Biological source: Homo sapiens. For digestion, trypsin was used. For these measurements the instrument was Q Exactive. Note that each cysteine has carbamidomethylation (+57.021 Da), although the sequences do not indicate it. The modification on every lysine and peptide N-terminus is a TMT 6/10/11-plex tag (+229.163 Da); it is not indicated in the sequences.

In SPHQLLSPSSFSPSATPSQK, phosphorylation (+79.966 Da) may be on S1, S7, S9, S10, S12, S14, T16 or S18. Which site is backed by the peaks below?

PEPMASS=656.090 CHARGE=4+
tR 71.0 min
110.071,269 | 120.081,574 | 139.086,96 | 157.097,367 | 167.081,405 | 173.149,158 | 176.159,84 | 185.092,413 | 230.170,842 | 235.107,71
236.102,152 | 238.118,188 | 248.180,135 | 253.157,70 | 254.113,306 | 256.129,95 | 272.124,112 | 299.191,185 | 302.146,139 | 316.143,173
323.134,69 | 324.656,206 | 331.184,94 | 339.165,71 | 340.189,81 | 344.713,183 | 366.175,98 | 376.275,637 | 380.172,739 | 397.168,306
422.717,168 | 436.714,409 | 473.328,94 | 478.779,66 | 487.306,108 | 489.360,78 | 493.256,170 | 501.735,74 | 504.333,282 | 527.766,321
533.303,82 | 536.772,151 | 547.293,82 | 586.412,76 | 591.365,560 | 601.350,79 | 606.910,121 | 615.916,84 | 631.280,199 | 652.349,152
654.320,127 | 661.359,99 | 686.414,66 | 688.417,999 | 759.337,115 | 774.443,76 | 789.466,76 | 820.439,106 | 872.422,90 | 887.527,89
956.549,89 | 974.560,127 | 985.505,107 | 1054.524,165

Judged by b4 2+ at 380.172, b1 at 397.168 and b5 2+ at 436.714, the fit is to S1 and not to S7. For b4 2+ at 380.172, b1 at 397.168 and b5 2+ at 436.714, S1 gives a match and placement on S9 gives none. On the basis of b4 2+ at 380.172, b1 at 397.168 and b5 2+ at 436.714, the site that fits is S1, not S10. The peptide is S(ph)PHQLLSPSSFSPSATPSQK, with the modification on S1.

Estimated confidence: 99%
Fragment matches:
| m/z | ion |
|---|---|
| 376.275 | y1 |
| 504.333 | y2 |
| 591.365 | y3 |
| 688.417 | y4 |
| 344.713 | y4 2+ |
| 789.466 | y5 |
| 397.168 | b1 |
| 631.280 | b3 |
| 316.143 | b3 2+ |
| 759.337 | b4 |
| 380.172 | b4 2+ |
| 872.422 | b5 |
| 436.714 | b5 2+ |
| 985.505 | b6 |
| 493.256 | b6 2+ |
| 536.772 | b7 2+ |
| 487.306 | y2-NH3 |
| 533.303 | b3-H3PO4 |
| 661.359 | b4-H3PO4 |
| 331.184 | b4-H3PO4 2+ |
| 774.443 | b5-H3PO4 |
| 887.527 | b6-H3PO4 |
| 974.560 | b7-H3PO4 |
| 1054.524 | b7-H2O |
| 527.766 | b7-H2O 2+ |
| 157.097 | internal-SP-CO |
| 167.081 | internal-SP-H2O |
| 185.092 | internal-SP |
| 235.107 | internal-SF |
| 238.118 | internal-PSA-H2O |
| 254.113 | internal-SPS-H2O |
| 256.129 | internal-PSA |
| 272.124 | internal-SPS |
| 110.071 | imm H |
| 120.081 | imm F |
| 230.170 | whole tag |